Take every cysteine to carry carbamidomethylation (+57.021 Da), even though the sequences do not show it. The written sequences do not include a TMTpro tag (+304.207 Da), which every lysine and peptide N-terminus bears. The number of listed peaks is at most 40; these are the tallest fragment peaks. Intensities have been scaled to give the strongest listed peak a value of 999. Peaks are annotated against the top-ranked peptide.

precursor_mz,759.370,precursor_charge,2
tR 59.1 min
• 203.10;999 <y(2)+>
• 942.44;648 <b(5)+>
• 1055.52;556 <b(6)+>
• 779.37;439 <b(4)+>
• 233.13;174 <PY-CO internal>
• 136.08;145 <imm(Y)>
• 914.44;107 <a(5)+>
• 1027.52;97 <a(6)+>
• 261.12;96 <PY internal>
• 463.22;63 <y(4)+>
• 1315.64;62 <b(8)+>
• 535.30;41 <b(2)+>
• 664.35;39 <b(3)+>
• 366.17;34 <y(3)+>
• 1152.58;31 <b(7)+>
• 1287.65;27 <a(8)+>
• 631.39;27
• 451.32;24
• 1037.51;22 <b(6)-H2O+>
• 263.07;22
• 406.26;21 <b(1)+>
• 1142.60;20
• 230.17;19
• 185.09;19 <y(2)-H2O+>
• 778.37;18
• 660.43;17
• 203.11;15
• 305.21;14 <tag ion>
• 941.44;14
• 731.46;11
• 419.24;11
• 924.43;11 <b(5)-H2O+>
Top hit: TEEDYIPYPS
P(correct): 0.99
Close rivals: nothing close
Intensity explained: 95%
Protein match: Rap1 GTPase-activating protein 1 (Rap1gap, A2ALS5)
Residues: 23-32
Neutral mass: 1516.725 Da
Stretches of unproven order: P9-S10

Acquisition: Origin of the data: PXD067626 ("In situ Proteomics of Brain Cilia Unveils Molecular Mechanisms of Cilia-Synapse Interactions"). The sample was obtained from Mus musculus. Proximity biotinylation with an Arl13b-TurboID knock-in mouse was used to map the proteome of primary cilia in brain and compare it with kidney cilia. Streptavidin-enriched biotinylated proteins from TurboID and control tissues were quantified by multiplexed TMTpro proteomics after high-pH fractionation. Recorded for this sample: extract: streptavidin-enriched biotinylated proteins; fraction: fraction 2. The proteins were cleaved with trypsin. The data were collected using HCD fragmentation.